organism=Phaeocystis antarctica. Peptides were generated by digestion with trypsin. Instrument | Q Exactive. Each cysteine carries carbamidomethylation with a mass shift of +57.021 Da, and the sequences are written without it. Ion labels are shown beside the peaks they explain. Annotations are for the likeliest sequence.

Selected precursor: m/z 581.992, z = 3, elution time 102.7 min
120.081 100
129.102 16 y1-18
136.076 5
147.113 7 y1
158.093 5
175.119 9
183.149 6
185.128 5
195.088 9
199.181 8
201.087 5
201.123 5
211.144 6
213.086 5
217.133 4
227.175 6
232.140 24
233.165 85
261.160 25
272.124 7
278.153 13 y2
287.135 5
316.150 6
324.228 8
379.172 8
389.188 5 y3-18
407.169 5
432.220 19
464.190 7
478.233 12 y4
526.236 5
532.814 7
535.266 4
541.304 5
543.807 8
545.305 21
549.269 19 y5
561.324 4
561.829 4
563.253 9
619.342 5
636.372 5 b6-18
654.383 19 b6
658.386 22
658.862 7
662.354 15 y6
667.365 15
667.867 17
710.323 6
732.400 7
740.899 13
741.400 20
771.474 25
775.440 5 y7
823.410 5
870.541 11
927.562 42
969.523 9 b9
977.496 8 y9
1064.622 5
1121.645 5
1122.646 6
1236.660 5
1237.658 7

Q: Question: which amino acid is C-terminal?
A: K = lysine.

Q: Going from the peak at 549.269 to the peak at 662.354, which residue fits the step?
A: For a gap of 113.085, the match is leucine or isoleucine (L/I), with residue mass 113.084.

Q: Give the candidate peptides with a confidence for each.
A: DSKPILISDLLAAEMK
Estimated probability: 0.99
Runners-up: nothing close

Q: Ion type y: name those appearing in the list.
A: y1, y2, y4, y5, y6, y7 and y9.

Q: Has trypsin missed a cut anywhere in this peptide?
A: No missed sites.